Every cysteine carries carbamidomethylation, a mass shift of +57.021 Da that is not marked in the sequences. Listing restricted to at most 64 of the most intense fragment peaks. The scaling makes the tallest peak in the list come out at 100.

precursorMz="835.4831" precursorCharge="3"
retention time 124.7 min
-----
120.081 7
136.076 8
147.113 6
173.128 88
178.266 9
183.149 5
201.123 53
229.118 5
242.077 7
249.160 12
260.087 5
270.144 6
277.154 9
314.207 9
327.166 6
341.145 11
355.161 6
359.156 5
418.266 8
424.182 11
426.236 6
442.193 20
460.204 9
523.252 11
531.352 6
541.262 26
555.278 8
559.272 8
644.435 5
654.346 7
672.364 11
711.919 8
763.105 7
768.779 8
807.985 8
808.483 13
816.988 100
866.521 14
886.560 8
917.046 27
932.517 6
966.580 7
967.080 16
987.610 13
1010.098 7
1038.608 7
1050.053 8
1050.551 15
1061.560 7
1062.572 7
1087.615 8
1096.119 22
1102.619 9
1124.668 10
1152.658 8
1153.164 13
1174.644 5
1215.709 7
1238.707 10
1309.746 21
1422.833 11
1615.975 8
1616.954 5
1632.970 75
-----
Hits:
1) SILN(+0.98)GSVTVPIIANHTLEILGTLK [confident, 99%]
PTMs: deamidation on N4 | Precursor mass error: +0.5 ppm | Intensity explained: 69% | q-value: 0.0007 | Source protein: Glycerophosphocholine phosphodiesterase GDE1 (GDE1, Q02979) | Organism: Saccharomyces cerevisiae | Precursor neutral mass: 2503.427 Da | Order taken from the database: S1-I2, P10-I11, L17-E18, G21-L23
Peak assignments: 816.988 (y15^2), 173.128 (a2), 1632.970 (y15), 201.123 (b2), 917.046 (y17^2), 1096.119 (y21^2), 1309.746 (y12), 866.521 (y16^2), 1153.164 (y22^2 iso1), 987.610 (y9), 808.483 (y15-NH3^2), 1422.833 (y13), 1238.707 (y11), 1124.668 (y10), 314.207 (b3), 418.266 (y4), 768.779 (y22^3), 807.985 (y15-H2O^2), 1087.615 (y21-NH3^2), 1152.658 (y22^2), 886.560 (y8), 711.919 (y13^2), 555.278 (b6-H2O), 654.346 (b7-H2O), 1010.098 (y19^2), 242.077 (int(N(+0.98)GS-H2O)), 1038.608 (y20^2), 966.580 (y18^2), 147.113 (y1), 531.352 (y5), 644.435 (y6), 229.118 (int(LN(+0.98))), 260.087 (int(N(+0.98)GS)), 359.156 (int(N(+0.98)GSV))

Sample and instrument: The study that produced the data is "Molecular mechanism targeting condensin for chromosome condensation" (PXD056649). Sample source (organism): Saccharomyces cerevisiae. Experimental condition: material: recombinant full-length Sgo1 with condensin holo-complex; treatment: BS3 crosslinking; extract: gel band, GluC then trypsin digest. Digestion enzyme: trypsin. The instrument was Orbitrap Fusion Lumos.